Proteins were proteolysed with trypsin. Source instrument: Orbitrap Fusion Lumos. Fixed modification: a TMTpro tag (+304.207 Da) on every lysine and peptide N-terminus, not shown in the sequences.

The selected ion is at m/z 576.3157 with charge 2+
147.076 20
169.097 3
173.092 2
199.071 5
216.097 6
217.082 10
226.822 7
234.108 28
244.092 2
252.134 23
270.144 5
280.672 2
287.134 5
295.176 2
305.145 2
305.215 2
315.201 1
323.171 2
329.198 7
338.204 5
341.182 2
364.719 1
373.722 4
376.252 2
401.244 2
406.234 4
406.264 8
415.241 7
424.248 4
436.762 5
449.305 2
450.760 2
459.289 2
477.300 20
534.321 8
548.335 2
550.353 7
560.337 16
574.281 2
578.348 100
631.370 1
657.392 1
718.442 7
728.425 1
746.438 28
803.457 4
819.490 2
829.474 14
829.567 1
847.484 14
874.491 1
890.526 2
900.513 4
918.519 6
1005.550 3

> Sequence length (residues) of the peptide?
The peptide is 9 residues long.

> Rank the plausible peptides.
TATPATASQ
Match confidence: 99%

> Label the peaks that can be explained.
y1: 147.08
y2: 234.11
y3: 305.15
y6: 574.28
b1: 406.26
b2: 477.30
b3: 578.35
b5: 746.44
b6: 847.48
b7: 918.52
b8: 1005.55
y2-18: 216.10
y2-17: 217.08
y3-18: 287.13
b2-18: 459.29
b3-18: 560.34
b4-18: 657.39
b5-18: 728.43
b6-18: 829.47
b7-18: 900.51
a2: 449.31
a3: 550.35
a5: 718.44
a6: 819.49
a7: 890.53
PA internal: 169.10
AT internal: 173.09
ATP-18 internal: 252.13
ATP internal: 270.14
ATPA internal: 341.18
intact tag: 305.22

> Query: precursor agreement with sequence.
That is an error of +1.2 ppm, since the calculated m/z is 576.3150.

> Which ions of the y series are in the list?
y1, y2, y3 and y6.